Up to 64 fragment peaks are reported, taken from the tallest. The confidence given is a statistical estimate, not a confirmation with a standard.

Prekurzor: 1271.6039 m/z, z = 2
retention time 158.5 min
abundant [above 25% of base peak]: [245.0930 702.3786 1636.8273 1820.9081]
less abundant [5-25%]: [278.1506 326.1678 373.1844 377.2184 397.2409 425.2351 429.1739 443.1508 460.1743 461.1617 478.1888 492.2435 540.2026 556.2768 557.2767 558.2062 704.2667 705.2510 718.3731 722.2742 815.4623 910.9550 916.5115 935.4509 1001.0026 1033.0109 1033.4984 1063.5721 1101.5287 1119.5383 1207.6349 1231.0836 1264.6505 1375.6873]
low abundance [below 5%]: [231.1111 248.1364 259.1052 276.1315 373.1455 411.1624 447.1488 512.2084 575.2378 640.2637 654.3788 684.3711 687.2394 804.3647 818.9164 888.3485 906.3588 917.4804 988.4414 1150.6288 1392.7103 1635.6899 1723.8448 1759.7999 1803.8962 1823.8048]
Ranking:
#1 QFDSPM(+15.99)PSPFQGGSFTLPLDVMK - 0.99
Modified residues: oxidation on M6
Molecular formula: C115H172N26O35S2
Calculated monoisotopic mass: 2541.1920 Da
Cleavages seen: 16 of 22
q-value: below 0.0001
Neutral mass: 2541.193 Da
Order not fixed by the main ion series: Q1-F2, D3-S4, P9-F10, G13-S14, P18-L19, M22-K23
Peak annotations:
245.09  int PM(+15.99)
248.14  a2
259.11  b2-NH3
276.13  b2
278.15  y2
326.17  int PLD
373.15  b3-H2O
373.18  int PFQ
377.22  y3
425.24  int PLDV
429.17  int SPM(+15.99)P
447.15  int DSPM(+15.99)
460.17  b4-H2O
461.16  b4-NH3
478.19  b4
492.24  y4
556.28  int PLDVM
575.24  b5
684.37  y6-H2O
702.38  y6
704.27  b6-H2O
705.25  b6-NH3
722.27  b6
815.46  y7
818.92  y15++
888.35  b8-H2O
906.36  b8
910.96  y17++
916.51  y8
1063.57  y9
1207.63  y11
1264.65  y12
1375.69  y13-NH3
1392.71  y13
1636.83  y15
1723.84  y16
1803.90  y17-NH3
1820.91  y17

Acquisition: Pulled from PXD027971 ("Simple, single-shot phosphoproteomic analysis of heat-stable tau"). The study covers Macaca mulatta and Rattus norvegicus. Recorded for this sample: material: dorsolateral prefrontal cortex; time: 15.5 years of age; age group: young; extract: heat-stable fraction, total lysate (unenriched). The proteins were cleaved with trypsin. The mass spectrometer was Q Exactive.